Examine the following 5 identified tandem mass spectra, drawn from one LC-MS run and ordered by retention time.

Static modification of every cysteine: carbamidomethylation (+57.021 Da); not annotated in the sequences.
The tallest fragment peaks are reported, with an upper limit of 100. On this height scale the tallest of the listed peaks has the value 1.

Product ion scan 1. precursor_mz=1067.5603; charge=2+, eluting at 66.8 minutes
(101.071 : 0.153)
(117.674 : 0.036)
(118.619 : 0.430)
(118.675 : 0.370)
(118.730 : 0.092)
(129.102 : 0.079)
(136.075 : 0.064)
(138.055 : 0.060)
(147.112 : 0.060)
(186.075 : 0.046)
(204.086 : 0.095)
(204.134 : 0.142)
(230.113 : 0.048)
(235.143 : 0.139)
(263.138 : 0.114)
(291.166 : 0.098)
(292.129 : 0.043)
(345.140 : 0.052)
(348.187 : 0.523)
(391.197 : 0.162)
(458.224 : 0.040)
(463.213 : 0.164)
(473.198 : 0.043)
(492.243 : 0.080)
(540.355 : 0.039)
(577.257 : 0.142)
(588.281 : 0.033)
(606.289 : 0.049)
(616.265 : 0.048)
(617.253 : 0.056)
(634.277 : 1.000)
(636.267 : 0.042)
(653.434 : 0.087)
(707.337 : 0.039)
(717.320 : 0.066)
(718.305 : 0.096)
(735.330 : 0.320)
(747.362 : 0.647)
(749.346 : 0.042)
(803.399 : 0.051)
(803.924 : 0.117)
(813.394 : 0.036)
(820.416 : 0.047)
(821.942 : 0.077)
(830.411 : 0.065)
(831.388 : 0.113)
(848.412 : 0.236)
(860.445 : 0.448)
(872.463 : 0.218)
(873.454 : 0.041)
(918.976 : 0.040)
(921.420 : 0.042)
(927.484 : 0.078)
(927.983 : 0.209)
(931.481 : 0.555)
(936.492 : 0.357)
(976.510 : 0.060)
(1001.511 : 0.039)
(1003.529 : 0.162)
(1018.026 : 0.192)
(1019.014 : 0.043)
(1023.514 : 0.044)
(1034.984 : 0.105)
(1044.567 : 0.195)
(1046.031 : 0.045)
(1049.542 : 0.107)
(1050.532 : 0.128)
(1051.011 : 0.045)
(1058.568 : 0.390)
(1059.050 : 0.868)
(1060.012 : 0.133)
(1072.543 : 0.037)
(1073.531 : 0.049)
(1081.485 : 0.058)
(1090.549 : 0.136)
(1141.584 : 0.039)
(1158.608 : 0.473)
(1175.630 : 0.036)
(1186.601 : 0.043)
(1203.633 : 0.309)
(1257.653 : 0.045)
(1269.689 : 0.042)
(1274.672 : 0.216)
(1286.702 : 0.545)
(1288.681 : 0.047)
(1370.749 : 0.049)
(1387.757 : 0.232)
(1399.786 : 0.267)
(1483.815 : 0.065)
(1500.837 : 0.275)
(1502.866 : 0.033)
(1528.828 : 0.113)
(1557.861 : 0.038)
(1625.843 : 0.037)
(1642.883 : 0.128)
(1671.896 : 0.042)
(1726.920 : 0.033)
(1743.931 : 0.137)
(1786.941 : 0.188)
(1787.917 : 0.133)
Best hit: VYQTNEIKNIALLGNDGSGK (0.99)
Fragment assignments:
- 101.071: immonium Q
- 129.102: y1-H2O
- 136.075: immonium Y
- 147.112: y1
- 204.134: y2
- 230.113: QT internal
- 235.143: a2
- 263.138: b2
- 291.166: y3
- 292.129: YQ internal
- 345.140: TNE internal
- 348.187: y4
- 391.197: b3
- 458.224: TNEI internal
- 463.213: y5
- 473.198: QTNE internal
- 492.243: b4
- 577.257: y6
- 588.281: b5-H2O
- 606.289: b5
- 616.265: y7-H2O
- 617.253: y7-NH3
- 634.277: y7
- 707.337: a6
- 717.320: b6-H2O
- 718.305: b6-NH3
- 735.330: b6
- 747.362: y8
- 820.416: a7
- 821.942: y16 2+
- 831.388: b7-NH3
- 848.412: b7
- 860.445: y9
- 872.463: y17 2+
- 927.484: y18-H2O 2+
- 927.983: y18-NH3 2+
- 931.481: y10
- 936.492: y18 2+
- 976.510: b8
- 1018.026: y19 2+
- 1044.567: y11
- 1059.050: prec-NH3 2+
- 1072.543: b9-H2O
- 1073.531: b9-NH3
- 1090.549: b9
- 1141.584: y12-NH3
- 1158.608: y12
- 1186.601: b10-NH3
- 1203.633: b10
- 1257.653: b11-NH3
- 1274.672: b11
- 1286.702: y13
- 1387.757: b12
- 1399.786: y14
- 1483.815: b13-NH3
- 1500.837: b13
- 1528.828: y15
- 1557.861: b14
- 1625.843: y16-NH3
- 1642.883: y16
- 1671.896: b15
- 1743.931: y17
- 1786.941: b16

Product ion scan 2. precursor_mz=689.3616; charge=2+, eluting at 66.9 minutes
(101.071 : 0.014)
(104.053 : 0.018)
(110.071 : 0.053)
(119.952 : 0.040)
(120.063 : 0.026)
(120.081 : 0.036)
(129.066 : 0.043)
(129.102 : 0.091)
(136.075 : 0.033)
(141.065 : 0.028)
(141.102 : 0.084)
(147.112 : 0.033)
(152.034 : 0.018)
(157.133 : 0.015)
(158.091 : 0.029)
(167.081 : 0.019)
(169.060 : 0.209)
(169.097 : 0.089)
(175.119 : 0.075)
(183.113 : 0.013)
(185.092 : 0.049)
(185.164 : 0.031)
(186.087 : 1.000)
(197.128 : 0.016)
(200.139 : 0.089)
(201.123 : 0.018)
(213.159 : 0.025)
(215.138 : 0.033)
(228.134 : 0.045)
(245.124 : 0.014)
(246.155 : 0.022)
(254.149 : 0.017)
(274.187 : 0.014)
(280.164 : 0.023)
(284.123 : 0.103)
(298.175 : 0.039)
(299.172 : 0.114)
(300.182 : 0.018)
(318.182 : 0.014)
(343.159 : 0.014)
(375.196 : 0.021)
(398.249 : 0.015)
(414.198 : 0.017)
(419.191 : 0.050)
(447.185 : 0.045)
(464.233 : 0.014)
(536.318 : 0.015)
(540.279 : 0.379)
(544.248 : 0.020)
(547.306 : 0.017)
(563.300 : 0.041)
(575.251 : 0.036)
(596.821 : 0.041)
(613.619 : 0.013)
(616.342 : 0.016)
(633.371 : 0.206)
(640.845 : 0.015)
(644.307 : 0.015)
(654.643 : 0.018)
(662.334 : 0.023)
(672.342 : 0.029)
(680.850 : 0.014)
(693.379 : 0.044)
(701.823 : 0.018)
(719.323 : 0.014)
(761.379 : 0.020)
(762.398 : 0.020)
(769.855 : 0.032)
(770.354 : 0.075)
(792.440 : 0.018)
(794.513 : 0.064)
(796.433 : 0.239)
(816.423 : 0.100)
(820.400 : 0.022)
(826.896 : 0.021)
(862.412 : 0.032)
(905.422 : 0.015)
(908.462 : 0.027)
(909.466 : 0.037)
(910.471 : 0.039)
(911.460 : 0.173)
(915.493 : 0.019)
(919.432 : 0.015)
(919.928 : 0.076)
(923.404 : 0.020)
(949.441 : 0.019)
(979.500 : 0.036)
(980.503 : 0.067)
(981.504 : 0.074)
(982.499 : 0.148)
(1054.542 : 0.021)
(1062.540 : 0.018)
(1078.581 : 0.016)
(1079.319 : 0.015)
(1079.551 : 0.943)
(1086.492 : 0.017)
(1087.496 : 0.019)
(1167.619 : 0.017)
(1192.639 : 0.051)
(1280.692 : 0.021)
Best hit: GQIPADYPYVVR (0.99)
Fragment assignments:
- 101.071: immonium Q
- 136.075: immonium Y
- 141.102: PA-CO internal
- 158.091: a2
- 169.060: b2-NH3
- 169.097: PA internal
- 175.119: y1
- 186.087: b2
- 274.187: y2
- 284.123: PAD internal
- 299.172: b3
- 447.185: PADY internal
- 536.318: y4
- 540.279: y9 2+
- 596.821: y10 2+
- 616.342: y5-NH3
- 633.371: y5
- 680.850: prec-NH3 2+
- 796.433: y6
- 911.460: y7
- 982.499: y8
- 1079.551: y9
- 1192.639: y10

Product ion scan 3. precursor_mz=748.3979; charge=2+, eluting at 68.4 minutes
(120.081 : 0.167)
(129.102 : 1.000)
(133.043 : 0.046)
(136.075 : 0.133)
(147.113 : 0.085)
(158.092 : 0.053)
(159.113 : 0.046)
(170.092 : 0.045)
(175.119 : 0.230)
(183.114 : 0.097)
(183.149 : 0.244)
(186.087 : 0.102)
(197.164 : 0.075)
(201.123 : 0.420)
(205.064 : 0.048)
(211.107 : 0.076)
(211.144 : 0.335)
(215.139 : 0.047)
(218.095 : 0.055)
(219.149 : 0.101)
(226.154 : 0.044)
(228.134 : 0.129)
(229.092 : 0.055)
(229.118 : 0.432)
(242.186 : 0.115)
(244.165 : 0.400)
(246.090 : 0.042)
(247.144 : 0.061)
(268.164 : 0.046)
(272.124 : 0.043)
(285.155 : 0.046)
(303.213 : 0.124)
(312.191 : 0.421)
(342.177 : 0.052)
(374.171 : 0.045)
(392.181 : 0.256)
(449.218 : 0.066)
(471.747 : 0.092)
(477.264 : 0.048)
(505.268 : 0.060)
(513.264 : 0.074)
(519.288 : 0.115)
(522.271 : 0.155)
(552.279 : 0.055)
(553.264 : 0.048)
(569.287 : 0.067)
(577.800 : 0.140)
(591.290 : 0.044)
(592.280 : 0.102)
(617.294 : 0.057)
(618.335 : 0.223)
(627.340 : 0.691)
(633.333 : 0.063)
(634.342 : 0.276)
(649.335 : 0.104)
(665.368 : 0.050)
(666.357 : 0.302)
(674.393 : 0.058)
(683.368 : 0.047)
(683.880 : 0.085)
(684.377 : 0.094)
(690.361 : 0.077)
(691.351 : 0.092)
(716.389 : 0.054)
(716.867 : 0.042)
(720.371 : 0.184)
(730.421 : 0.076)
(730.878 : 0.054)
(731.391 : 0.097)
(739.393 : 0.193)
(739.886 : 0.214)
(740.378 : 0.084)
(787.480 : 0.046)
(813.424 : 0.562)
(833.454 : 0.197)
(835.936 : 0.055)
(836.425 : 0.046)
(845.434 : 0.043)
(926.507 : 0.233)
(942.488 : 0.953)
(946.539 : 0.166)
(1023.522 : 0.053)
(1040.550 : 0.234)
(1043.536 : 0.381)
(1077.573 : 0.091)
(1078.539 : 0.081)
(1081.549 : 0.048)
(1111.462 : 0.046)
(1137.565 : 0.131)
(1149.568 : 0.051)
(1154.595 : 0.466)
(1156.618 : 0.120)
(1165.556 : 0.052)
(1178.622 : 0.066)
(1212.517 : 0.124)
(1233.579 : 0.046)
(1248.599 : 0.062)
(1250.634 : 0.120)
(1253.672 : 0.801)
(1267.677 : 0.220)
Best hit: EVINNLFFSEKR (0.99)
Fragment assignments:
- 120.081: immonium F
- 158.092: y1-NH3
- 175.119: y1
- 201.123: a2
- 211.107: b2-H2O
- 229.118: b2
- 303.213: y2
- 342.177: INN internal
- 519.288: y4
- 522.271: NLFF internal
- 552.279: b5-H2O
- 553.264: b5-NH3
- 569.287: y9-NH3 2+
- 577.800: y9 2+
- 634.342: y10 2+
- 649.335: y5-NH3
- 666.357: y5
- 683.368: b6
- 683.880: y11 2+
- 684.377: y11 2+ isotope
- 739.393: prec-H2O 2+
- 739.886: prec-NH3 2+
- 813.424: y6
- 926.507: y7
- 1023.522: y8-NH3
- 1040.550: y8
- 1137.565: y9-NH3
- 1154.595: y9
- 1267.677: y10
Probably mixed in: M[+15.9949]GNTMLLATVCAAK (2+, m/z 748.86): y1 147.113, b2 205.064, y4 449.218, y7 720.371, y8 833.454, y9 946.539, y10 1077.573, y11 1178.622

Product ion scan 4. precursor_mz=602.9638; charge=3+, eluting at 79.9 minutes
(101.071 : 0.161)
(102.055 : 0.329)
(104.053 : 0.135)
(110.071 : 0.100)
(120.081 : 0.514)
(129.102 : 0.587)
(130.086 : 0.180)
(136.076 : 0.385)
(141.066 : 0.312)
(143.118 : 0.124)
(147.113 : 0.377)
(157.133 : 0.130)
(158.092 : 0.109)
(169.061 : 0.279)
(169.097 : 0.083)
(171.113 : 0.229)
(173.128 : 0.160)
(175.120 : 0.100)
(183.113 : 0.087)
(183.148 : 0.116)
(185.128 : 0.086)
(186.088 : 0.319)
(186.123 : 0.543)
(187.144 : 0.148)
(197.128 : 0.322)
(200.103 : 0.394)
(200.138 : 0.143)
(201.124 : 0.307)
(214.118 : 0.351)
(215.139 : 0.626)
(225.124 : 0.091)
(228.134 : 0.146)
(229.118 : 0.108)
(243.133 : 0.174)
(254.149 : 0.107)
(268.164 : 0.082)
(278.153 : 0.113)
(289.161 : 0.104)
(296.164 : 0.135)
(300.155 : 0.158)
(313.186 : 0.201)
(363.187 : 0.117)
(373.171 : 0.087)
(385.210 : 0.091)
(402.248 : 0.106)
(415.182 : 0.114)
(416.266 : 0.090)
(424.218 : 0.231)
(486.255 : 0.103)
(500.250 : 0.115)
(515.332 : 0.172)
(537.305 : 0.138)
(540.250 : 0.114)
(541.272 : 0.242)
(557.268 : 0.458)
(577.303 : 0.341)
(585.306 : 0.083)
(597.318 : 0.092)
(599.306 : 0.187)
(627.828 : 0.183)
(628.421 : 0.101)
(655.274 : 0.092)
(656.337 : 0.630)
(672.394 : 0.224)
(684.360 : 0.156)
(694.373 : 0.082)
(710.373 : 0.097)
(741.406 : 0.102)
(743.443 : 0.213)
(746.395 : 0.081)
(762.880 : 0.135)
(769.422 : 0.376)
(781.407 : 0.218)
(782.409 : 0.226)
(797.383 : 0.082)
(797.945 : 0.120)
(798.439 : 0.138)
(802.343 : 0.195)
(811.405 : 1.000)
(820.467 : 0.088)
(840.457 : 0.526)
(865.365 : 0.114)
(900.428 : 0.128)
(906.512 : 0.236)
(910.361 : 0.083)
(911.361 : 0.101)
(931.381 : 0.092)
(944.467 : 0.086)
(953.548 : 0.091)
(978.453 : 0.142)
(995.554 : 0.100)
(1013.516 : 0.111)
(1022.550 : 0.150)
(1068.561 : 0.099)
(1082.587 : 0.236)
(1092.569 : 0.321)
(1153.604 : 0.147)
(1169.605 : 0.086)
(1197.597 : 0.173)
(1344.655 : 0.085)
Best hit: ANPIRPNIEFDDFMK (0.99)
Fragment assignments:
- 102.055: immonium E
- 104.053: immonium M
- 120.081: immonium F
- 129.102: y1-H2O
- 130.086: y1-NH3
- 147.113: y1
- 158.092: a2
- 169.061: b2-NH3
- 186.088: b2
- 278.153: y2
- 540.250: y4
- 541.272: y13 3+
- 655.274: y5
- 746.395: b7-NH3
- 762.880: y12 2+
- 802.343: y6
- 811.405: y13 2+
- 931.381: y7
Probably mixed in: ELAQILKEDPTTDIAIVGHTDK (4+, m/z 602.57): b2 243.133, y3 363.187, y4 500.250, y5 557.268, y6 656.337, y7 769.422, y8 840.457, y10 1068.561

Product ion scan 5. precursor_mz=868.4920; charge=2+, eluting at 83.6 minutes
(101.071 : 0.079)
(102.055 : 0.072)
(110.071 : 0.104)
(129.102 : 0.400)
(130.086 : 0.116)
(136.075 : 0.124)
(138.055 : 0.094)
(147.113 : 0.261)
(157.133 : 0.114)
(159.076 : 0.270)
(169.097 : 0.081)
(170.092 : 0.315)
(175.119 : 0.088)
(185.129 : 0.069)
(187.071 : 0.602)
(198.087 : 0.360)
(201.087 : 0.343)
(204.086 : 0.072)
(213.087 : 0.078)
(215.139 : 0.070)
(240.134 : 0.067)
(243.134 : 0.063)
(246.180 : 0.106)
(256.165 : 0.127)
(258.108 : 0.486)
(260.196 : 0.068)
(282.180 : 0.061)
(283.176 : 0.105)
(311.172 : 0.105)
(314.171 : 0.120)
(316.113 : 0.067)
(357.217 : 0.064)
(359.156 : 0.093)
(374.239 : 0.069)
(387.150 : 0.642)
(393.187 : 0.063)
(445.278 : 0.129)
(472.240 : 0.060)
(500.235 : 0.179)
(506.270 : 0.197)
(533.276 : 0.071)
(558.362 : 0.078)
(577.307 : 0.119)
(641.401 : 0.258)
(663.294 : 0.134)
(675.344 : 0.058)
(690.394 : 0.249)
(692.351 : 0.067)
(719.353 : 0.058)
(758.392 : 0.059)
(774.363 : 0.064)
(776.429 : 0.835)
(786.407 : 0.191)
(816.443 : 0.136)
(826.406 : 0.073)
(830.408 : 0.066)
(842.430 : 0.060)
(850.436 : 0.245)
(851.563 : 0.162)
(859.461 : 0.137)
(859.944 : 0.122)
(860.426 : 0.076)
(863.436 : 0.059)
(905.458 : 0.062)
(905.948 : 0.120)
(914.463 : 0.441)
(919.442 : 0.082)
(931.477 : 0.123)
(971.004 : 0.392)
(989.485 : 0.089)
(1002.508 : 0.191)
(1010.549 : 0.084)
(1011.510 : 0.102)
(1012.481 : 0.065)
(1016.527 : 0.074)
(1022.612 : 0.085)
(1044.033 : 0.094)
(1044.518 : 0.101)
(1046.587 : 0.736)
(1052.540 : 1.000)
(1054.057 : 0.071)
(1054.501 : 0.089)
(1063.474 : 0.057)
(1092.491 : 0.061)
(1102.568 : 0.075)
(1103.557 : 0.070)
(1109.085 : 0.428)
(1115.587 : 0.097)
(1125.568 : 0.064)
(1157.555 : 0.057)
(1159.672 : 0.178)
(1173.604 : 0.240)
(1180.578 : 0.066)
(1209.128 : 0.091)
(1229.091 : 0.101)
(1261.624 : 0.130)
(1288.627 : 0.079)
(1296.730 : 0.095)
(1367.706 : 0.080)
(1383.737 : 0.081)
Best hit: ALPASHLPEGVIFGSLK (0.99)
Fragment assignments:
- 102.055: immonium E
- 110.071: immonium H
- 129.102: y1-H2O
- 130.086: y1-NH3
- 147.113: y1
- 157.133: a2
- 185.129: b2
- 260.196: y2
- 282.180: b3
- 577.307: b6
- 690.394: b7
- 776.429: y15 2+
- 1046.587: y10
- 1159.672: y11
- 1296.730: y12
Probably mixed in: DAAEIYIQQGRQDLADEELAQVK (3+, m/z 868.43): b2 187.071, y2 246.180, b3 258.108, y3 374.239, b4 387.150, y4 445.278, b5 500.235, y5 558.362, b6 663.294, y7 816.443, y8 931.477, y9 1002.508, y10 1115.587

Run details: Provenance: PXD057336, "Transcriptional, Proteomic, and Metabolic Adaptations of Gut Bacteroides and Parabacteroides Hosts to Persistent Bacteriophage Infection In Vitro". Cleavage enzyme: trypsin. Run on Orbitrap Exploris 480, fragmented with HCD.